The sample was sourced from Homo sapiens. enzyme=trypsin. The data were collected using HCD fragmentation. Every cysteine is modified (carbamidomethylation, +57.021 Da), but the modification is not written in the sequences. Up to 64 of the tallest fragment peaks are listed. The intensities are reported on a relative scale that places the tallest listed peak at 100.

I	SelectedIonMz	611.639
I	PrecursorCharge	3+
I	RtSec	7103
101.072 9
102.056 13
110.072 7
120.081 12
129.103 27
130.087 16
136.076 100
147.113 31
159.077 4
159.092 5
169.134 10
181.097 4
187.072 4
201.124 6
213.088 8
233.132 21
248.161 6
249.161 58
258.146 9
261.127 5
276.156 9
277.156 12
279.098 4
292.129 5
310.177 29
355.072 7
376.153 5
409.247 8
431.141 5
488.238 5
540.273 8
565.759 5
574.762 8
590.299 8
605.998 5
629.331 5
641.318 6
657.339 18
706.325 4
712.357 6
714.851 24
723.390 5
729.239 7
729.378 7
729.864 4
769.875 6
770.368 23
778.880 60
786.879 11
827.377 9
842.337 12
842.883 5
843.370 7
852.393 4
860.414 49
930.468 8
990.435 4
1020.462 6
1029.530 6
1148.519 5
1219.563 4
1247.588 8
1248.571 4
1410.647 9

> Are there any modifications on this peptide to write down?
No, none.

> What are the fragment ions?
136.076	Imm-Y
778.880	y12²⁺
249.161	a2
860.414	y13²⁺
147.113	y1
310.177	y2
129.103	y1-H2O
714.851	y11²⁺
770.368	y12-NH3²⁺
657.339	y10²⁺
130.087	y1-NH3
102.056	Imm-E
277.156	b2
101.072	Imm-Q
409.247	y3
769.875	y12-H2O²⁺
292.129	int. YQ
159.092	Imm-W
723.390	y5
187.072	int. DA
159.077	int. DA-CO

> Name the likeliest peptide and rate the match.
  IYQDAYRAEWQVYK: 99%

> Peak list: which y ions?
y1, y2, y3, y5, y10, y11, y12 and y13.

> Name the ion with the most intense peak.
That's Imm-Y at m/z 136.076, in other words the immonium ion of tyrosine.

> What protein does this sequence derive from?
Transcription factor A, mitochondrial (TFAM, Q00059), residues 98 to 111.

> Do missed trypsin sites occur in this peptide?
1 skipped, after R7.